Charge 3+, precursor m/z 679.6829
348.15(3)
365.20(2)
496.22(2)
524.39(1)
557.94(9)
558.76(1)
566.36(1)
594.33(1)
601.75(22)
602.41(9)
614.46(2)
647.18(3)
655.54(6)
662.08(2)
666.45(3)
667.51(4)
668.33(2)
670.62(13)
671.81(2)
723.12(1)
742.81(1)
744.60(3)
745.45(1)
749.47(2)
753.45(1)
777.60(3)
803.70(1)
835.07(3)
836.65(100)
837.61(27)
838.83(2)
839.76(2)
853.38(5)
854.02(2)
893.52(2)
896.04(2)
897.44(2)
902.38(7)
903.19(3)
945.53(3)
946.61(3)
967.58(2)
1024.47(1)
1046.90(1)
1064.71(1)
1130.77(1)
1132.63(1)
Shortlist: {"FSMPGFK(+8)GEGPEVDVSLPK(+8)": "99%"}
PTMs: a heavy SILAC label on K7 and a heavy SILAC label on K19
Chemical formula: C80[13C]12H141N17[15N]4O28S
Precursor mass error: +0.4 ppm
Protein match: AHNAK nucleoprotein (Ahnak, E9Q616)
Measured neutral mass: 2036.027 Da
Order taken from the database: P4-F6, K7-G10, P11-V13, D14-K19
Fragment assignments: 496.22 (y9(2+)), 557.94 (y16(3+)), 601.75 (y17(3+)), 666.45 (y6), 667.51 (b6), 836.65 (y16(2+)), 945.53 (y18(2+))

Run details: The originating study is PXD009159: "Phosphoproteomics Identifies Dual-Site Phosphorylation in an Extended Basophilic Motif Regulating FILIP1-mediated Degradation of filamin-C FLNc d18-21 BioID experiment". The sample was obtained from Mus musculus. Recorded for this sample: strain: C2; material: myotubes; treatment: electrical pulse stimulation 4 h; time: differentiation day 4; extract: streptavidin pull-down of biotinylated proteins; mixed conditions: BirA* control, BirA*-FLNc d18-21 with biotin, BirA*-FLNc d18-21 without biotin. The protease used was trypsin. Instrument used: LTQ Orbitrap Elite. Fragments were measured at unit resolution, so match them within 0.5 m/z.